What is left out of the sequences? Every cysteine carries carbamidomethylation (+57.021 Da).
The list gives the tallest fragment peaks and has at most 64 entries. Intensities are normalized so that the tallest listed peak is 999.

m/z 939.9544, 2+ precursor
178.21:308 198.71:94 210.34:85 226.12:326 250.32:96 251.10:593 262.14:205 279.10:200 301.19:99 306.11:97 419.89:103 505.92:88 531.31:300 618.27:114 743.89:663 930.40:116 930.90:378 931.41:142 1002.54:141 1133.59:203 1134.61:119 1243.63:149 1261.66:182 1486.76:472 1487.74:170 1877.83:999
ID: DYNPQQMSLRN[Deamidated]GVLDK
How sure: probable
Modified residues: deamidation on N11
Elemental formula: C79H127N23O28S
Error: +0.0 ppm
Intensity explained: 53%
Bonds covered: 7 of 15
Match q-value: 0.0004
Protein: histidine--tRNA ligase (LOC113508450, A0A7E5X2A1)
Neutral mass: 1877.894 Da
Order taken from the database: D1-Y2, P4-Q5, S8-N11, G12-L14, D15-K16
Annotated peaks:
743.89 y13++
251.10 a2
1486.76 y13
226.12 internal PQ
531.31 y5
262.14 y2
1133.59 y10
279.10 b2
1261.66 y11
1243.63 y11-H2O
1002.54 y9

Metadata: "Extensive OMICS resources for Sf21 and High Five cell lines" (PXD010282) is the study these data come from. Species listed for the study: Spodoptera frugiperda and Trichoplusia ni. Sample conditions: strain: High Five; material: cells; extract: tryptic peptides, high pH reversed-phase prefractionated; method: MaxQuant Andromeda peak list, HCD FTMS. Digest: trypsin. Peaks come from MaxQuant's processed lists, in which most multiply charged fragments are given as 1+.